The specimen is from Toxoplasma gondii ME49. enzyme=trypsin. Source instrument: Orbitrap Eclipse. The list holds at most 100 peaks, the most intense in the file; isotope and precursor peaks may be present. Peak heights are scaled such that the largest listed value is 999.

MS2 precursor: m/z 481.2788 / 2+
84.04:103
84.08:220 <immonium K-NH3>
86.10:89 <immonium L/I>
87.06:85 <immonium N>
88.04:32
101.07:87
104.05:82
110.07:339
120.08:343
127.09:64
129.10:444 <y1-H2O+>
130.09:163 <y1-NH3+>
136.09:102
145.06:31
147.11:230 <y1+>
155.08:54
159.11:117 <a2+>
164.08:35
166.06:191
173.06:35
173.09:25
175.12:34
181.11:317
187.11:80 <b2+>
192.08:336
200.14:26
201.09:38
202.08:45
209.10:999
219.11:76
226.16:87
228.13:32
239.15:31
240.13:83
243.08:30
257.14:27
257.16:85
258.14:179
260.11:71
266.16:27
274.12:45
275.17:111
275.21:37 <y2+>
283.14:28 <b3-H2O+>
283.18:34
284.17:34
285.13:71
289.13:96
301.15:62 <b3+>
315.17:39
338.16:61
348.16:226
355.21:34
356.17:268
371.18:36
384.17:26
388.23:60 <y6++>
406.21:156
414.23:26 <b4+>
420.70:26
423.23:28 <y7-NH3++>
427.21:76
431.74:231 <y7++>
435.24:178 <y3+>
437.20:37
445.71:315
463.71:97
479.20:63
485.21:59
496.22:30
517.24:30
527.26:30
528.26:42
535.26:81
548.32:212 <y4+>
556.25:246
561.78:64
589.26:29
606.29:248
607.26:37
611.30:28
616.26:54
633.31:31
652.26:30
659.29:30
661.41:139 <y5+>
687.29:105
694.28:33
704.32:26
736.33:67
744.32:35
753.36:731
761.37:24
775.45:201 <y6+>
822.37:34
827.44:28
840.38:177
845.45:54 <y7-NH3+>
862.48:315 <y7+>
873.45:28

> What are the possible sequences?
{"VSNLIC(cam)KK": "confident, 99%"}

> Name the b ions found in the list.
b2, b3 and b4.

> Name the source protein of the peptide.
Ribosomal protein RPS18 (RPS18, A0A125YQU0), residues 42 to 49.